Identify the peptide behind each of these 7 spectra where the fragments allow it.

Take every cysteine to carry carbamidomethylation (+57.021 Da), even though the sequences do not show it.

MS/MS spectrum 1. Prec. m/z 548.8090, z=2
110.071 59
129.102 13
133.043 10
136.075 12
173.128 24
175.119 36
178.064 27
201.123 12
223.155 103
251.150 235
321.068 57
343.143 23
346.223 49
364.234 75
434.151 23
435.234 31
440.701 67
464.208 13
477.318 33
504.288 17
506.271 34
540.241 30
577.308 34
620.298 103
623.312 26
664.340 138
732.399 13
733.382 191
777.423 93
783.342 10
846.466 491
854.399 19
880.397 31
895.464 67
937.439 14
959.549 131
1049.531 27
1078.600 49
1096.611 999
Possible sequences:
- HLIIGVSSDR | 0.99
Error: -0.2 ppm | Explained intensity: 74%
Fragment matches:
1096.611	parent
846.466	y8
251.150	b2
733.382	y7
959.549	y9
223.155	a2
620.298	y6
364.234	b3
110.071	imm H
346.223	b3-H2O
175.119	y1
477.318	b4
464.208	y4

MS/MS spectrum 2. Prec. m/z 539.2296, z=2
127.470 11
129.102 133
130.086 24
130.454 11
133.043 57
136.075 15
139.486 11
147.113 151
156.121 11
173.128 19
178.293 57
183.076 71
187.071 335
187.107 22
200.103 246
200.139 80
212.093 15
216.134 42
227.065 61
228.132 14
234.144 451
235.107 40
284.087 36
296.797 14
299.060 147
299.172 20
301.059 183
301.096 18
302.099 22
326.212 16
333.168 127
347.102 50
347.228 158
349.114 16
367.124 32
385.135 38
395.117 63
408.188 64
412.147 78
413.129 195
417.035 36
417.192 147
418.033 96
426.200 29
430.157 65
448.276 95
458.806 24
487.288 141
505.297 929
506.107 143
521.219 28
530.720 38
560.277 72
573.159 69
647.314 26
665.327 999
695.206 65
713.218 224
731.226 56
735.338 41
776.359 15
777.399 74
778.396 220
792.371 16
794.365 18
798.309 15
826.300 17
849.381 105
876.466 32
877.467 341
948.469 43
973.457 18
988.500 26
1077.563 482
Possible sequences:
- [Gln->pyro-Glu]-QDGECGTLSK | 0.99
Error: +0.2 ppm | Explained intensity: 60%
Fragment matches:
665.327	y6
505.297	y5
234.144	y2
187.071	internal GE
713.218	b7-H2O
413.129	b4
347.228	y3
147.113	y1
417.192	y8-H2O 2+
487.288	y5-H2O
129.102	y1-H2O
333.168	y6 2+
448.276	y4
573.159	b5
395.117	b4-H2O
227.065	b2
133.043	imm C(cam)
731.226	b7
347.102	internal GEC
216.134	y2-H2O
530.720	parent-NH3 2+
385.135	a4
284.087	b3
426.200	y8 2+
647.314	y6-H2O
130.086	y1-NH3
302.099	internal DGE
794.365	y7
826.300	b8-H2O
776.359	y7-H2O

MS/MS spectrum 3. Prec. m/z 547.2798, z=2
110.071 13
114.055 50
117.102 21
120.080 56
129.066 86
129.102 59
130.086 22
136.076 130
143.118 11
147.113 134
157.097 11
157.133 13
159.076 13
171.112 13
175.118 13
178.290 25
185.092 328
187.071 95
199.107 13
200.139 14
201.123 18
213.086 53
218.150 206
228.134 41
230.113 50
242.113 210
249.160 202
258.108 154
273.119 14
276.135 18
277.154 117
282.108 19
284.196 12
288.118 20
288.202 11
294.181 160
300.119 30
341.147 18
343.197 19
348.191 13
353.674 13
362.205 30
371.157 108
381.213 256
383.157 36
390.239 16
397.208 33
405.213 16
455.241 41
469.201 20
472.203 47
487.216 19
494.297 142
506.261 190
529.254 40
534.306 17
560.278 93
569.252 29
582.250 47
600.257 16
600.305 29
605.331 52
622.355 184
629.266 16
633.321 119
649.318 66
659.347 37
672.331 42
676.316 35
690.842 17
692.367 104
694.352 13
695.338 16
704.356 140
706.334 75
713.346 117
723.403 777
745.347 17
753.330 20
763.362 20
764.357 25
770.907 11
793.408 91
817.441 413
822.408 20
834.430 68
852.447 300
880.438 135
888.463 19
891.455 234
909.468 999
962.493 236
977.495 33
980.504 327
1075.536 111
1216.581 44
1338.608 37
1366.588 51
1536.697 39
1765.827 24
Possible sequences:
- [Acetyl]-AAGETQLYAK | 0.99
Error: -0.1 ppm | Explained intensity: 70%
Fragment matches:
909.468	y8
723.403	y6
185.092	b2
980.504	y9
852.447	y7
381.213	y3
962.493	y9-H2O
891.455	y8-H2O
242.113	b3
218.150	y2
249.160	internal LY-CO
506.261	internal TQLY
622.355	y5
258.108	internal AGE
494.297	y4
147.113	y1
136.076	imm Y
713.346	b7
277.154	internal LY
371.157	b4
187.071	internal GE
129.066	internal AG
834.430	y7-H2O
129.102	y1-H2O
605.331	y5-NH3
114.055	b1
230.113	internal TQ
472.203	b5
582.250	b6-H2O
455.241	y8 2+
362.205	y6 2+
130.086	y1-NH3
288.118	internal GET
343.197	internal TQL
201.123	y2-NH3
405.213	internal QLY
600.257	b6
695.338	b7-H2O
200.139	y2-H2O
159.076	internal GE-CO
348.191	internal LYA
157.097	a2

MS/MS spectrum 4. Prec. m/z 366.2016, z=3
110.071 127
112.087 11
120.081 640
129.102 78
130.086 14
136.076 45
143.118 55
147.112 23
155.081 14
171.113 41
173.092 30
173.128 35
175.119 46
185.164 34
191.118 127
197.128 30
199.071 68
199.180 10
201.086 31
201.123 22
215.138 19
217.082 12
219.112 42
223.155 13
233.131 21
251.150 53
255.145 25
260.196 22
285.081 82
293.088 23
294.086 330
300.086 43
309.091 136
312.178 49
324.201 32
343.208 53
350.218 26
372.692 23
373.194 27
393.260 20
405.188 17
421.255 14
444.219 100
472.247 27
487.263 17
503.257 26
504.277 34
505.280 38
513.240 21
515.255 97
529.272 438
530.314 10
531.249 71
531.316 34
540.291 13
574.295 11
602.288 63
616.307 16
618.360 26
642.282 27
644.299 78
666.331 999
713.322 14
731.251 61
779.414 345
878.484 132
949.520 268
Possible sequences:
- FAVLHGEAPR | 0.99
Error: +0.4 ppm | Explained intensity: 64%
Fragment matches:
666.331	y6
120.081	imm F
529.272	y5
779.414	y7
949.520	y9
878.484	y8
191.118	a2
110.071	imm H
143.118	internal AV-CO
251.150	internal LH
343.208	y3
175.119	y1
219.112	b2
171.113	internal AV
201.086	internal EA
173.092	internal EA-CO
472.247	y4
350.218	internal VLH
255.145	y2-NH3
421.255	internal AVLH
223.155	internal LH-CO
112.087	imm R-NH3

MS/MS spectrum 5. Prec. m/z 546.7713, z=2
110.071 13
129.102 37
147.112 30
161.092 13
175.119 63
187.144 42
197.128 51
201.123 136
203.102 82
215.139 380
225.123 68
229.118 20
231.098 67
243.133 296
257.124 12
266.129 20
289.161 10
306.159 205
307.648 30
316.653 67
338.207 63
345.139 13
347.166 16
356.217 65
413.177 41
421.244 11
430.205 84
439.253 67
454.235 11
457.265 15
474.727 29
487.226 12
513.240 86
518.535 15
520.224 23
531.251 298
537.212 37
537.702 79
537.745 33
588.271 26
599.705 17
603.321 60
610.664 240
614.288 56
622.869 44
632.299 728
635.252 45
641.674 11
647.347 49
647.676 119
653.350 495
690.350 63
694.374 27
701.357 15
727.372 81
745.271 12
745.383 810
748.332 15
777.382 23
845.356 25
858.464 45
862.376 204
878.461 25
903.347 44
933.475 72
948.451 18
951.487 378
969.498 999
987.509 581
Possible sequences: no reliable match

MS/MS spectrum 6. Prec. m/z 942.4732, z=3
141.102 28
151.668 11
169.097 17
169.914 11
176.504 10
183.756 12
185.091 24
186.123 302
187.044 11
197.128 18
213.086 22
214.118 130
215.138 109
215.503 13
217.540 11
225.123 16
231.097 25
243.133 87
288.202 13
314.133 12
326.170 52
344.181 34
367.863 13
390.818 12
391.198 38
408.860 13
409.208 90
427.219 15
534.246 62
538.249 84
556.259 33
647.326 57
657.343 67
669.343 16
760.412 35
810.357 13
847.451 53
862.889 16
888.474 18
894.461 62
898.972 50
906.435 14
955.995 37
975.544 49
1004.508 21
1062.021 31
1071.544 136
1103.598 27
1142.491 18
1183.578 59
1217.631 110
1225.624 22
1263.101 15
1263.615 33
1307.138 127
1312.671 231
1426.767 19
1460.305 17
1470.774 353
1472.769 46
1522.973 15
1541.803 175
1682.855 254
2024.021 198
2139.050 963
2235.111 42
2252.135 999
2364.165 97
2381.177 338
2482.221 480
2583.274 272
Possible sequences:
- ELTTEIDNNIEQISSYKSEITELR | 0.99
Error: -0.0 ppm | Explained intensity: 64%
Fragment matches:
2252.135	y19
2139.050	y18
2482.221	y21
2381.177	y20
2583.274	y22
1682.855	y14
1312.671	y11
2024.021	y17
215.138	a2
2364.165	y20-NH3
243.133	b2
847.451	y7
326.170	b3-H2O
975.544	y8
2235.111	y19-NH3
760.412	y6
344.181	b3
556.259	b5-H2O
231.097	internal TE
213.086	internal TE-H2O
669.343	b6-H2O
225.123	b2-H2O
427.219	b4-H2O
288.202	y2

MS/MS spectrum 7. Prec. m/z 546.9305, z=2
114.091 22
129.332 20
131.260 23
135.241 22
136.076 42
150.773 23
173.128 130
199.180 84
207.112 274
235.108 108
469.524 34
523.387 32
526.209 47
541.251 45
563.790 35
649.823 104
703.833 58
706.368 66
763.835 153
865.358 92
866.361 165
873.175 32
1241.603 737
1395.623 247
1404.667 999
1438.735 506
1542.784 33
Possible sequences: unassigned

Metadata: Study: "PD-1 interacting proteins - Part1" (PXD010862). This sample is of Mus musculus origin. Proteins were digested with trypsin. The experiment used Orbitrap Fusion Lumos as its mass spectrometer. Fragment m/z values are singly charged equivalents where a charge could be assigned, and as recorded otherwise.